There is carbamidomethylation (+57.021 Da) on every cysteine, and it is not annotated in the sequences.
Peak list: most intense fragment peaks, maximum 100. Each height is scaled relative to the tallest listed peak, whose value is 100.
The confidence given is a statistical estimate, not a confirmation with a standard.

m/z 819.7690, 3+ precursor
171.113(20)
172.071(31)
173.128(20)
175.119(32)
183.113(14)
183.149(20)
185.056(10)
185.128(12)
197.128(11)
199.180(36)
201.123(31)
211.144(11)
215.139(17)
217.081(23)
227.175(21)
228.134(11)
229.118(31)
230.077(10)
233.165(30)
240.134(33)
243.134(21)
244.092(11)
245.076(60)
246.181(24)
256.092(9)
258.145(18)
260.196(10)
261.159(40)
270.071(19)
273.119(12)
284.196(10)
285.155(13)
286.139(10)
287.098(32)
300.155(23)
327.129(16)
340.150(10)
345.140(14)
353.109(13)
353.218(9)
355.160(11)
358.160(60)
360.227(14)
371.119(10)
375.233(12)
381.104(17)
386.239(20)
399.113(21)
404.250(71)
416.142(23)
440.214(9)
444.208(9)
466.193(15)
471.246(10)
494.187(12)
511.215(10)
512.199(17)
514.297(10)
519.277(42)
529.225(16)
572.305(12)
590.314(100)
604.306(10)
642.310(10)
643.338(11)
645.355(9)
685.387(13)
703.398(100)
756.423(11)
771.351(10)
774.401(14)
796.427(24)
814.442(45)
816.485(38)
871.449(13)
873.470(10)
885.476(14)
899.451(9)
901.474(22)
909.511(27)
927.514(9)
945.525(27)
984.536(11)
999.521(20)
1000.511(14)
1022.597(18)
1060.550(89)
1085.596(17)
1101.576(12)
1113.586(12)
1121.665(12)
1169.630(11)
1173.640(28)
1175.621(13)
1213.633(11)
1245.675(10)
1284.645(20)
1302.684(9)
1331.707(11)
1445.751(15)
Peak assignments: 172.071 [b2], 240.134 [internal-GTV-H2O], 244.092 [internal-ADG], 246.181 [y2], 258.145 [internal-GTV], 270.071 [b3-NH3], 273.119 [internal-NSA], 287.098 [b3], 300.155 [internal-AID], 340.150 [internal-DEL-H2O], 345.140 [internal-ADGT], 358.160 [internal-DEL], 386.239 [y4-H2O], 399.113 [b4-NH3], 404.250 [y4], 416.142 [b4], 471.246 [internal-DELI], 511.215 [b5-H2O], 512.199 [b5-NH3], 519.277 [y5], 529.225 [b5], 572.305 [y6-H2O], 590.314 [y6], 642.310 [b6], 685.387 [y7-H2O], 703.398 [y7], 771.351 [b7], 816.485 [y8], 871.449 [a8], 899.451 [b8], 927.514 [y9-H2O], 945.525 [y9], 1060.550 [y10], 1173.640 [y11], 1284.645 [b12], 1331.707 [y13], 1445.751 [y14]
Proposed peptides:
1) GNDELIEKLNSAIDELLADGTVK (almost certain)
Modified residues: none
Matched intensity: 49%
Backbone bonds with an ion: 18 of 22
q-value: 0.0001
Source protein: ABC transporter, substrate-binding protein, family 3 (RIL182_00217, C7GCP2)

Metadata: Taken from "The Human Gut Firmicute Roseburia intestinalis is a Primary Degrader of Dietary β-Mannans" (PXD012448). Source species: Roseburia intestinalis L1-82. Experimental condition: strain: L1-82; genome: PRJNA30005; medium: YCFA with 0.5% glucose; time: mid-exponential phase. Proteolytic enzyme: trypsin. Acquisition details: instrument Q Exactive, fragmentation HCD.